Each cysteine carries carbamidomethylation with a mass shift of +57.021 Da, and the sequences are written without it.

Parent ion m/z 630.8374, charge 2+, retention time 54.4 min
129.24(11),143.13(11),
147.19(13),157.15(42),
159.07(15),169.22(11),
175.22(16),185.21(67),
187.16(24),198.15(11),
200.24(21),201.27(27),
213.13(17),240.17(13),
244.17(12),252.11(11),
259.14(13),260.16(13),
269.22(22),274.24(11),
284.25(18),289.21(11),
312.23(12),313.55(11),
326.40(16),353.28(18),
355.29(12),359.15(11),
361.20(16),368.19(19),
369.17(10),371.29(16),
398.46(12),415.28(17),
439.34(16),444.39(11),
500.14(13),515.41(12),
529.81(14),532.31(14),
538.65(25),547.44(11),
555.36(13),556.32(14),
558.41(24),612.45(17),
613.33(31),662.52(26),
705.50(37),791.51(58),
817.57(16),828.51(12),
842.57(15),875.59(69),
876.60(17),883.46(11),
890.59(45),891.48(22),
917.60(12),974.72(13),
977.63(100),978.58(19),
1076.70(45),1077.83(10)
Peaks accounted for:
mz,ion
129.24,y1-H2O
147.19,y1
157.15,a2
185.21,b2
284.25,b3
353.28,b4-H2O
371.29,b4
547.44,y5
662.52,y6
791.51,y7
890.59,y8
891.48,y8 13C
977.63,y9
978.58,y9 13C
1076.70,y10
1077.83,y10 13C
Putative IDs:
1. LAVSVEDSEAIK	99%
Modified residues: none; Elemental formula: C54H93N13O21; Monoisotopic mass: 1259.6609 Da; Precursor mass error: -0.5 ppm; Share of listed intensity explained: 39%; Backbone bonds with an ion: 7 of 11; Observed mass: 1259.660 Da; Stretches of unproven order: L1-A2, S8-I11

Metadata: The proteins had been digested by trypsin. Precursors were fragmented using HCD. Expect fragment mass errors of up to 0.5 m/z.